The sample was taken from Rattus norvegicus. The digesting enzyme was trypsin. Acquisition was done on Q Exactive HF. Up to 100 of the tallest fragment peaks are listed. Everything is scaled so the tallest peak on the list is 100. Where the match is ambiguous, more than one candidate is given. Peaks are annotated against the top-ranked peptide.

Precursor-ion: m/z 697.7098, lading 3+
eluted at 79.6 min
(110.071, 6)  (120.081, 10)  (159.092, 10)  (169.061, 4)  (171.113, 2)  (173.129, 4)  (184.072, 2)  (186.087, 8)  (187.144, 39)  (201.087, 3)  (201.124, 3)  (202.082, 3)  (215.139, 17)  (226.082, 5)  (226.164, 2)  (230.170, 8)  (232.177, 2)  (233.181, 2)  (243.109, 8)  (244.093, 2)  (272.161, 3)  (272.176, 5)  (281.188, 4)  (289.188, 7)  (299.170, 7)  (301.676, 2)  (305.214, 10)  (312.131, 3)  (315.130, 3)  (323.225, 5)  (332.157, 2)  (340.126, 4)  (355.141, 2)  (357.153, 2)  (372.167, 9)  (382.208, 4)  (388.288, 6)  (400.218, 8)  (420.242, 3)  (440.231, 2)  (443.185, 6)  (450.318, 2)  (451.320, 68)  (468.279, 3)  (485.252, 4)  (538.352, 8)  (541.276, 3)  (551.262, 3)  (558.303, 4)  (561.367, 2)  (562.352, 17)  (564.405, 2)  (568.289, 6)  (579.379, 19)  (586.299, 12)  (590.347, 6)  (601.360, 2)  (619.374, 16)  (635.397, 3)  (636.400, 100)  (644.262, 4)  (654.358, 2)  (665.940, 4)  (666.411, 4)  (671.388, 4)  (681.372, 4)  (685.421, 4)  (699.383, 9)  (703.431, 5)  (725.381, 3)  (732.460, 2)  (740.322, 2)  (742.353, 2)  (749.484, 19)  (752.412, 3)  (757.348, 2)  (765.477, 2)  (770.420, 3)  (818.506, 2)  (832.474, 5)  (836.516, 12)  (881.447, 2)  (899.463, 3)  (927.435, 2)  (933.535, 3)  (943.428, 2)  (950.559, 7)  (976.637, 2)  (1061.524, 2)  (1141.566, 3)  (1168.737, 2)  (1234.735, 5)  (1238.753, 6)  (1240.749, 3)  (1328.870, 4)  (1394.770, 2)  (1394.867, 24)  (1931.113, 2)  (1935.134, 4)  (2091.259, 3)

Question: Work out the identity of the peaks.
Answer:
m/z 159.092: W immonium
m/z 171.113: LG internal
m/z 173.129: SL-28 internal
m/z 184.072: NS-18 internal
m/z 186.087: GQ internal
m/z 187.144: a(2)
m/z 201.087: AE internal
m/z 201.124: SL internal
m/z 202.082: NS internal
m/z 215.139: b(2)
m/z 226.082: EN-18 internal
m/z 226.164: y(1)^2
m/z 243.109: NQ internal
m/z 244.093: EN internal
m/z 272.161: b(3)
m/z 299.170: LGQ internal
m/z 305.214: whole tag
m/z 315.130: AEN internal
m/z 357.153: NQN internal
m/z 372.167: GQW internal
m/z 382.208: b(4)-18
m/z 400.218: b(4)
m/z 451.320: y(1)
m/z 485.252: LGQW internal
m/z 558.303: a(5)
m/z 561.367: y(2)-18
m/z 562.352: y(2)-17
m/z 568.289: b(5)-18
m/z 579.379: y(2)
m/z 586.299: b(5)
m/z 619.374: y(3)-17
m/z 636.400: y(3)
m/z 671.388: a(6)
m/z 681.372: b(6)-18
m/z 699.383: b(6)
m/z 732.460: y(4)-17
m/z 749.484: y(4)
m/z 752.412: b(7)-18
m/z 770.420: b(7)
m/z 818.506: y(5)-18
m/z 836.516: y(5)
m/z 881.447: b(8)-18
m/z 899.463: b(8)
m/z 933.535: y(6)-17
m/z 950.559: y(6)
m/z 1141.566: b(10)

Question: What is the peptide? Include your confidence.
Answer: TLGQWIAENQNSLGQK[+304.2071] (high)